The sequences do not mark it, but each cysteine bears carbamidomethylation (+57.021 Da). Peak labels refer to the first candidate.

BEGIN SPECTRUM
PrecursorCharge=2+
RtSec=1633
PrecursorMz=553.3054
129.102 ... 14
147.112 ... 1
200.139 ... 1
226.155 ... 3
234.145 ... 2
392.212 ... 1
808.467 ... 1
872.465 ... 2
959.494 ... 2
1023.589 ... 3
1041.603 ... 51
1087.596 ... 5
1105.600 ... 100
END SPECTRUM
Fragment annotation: 147.112 [y1 +K], 234.145 [y2 +S], 872.465 [b8], 959.494 [b9 +S], 129.102 [y1-H2O], 392.212 [b7-H2O^2], 808.467 [b8-CH4SO], 1105.600 [p]
Match: RILSPSM[+15.9949]ASK
Match probability: 60%
Also possible: KAFYKSFSK - 20%

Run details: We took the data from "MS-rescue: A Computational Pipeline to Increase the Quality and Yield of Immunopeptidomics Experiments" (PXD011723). Species: Homo sapiens. No protease was added before measurement. Mass spectrometer: Orbitrap Fusion Lumos.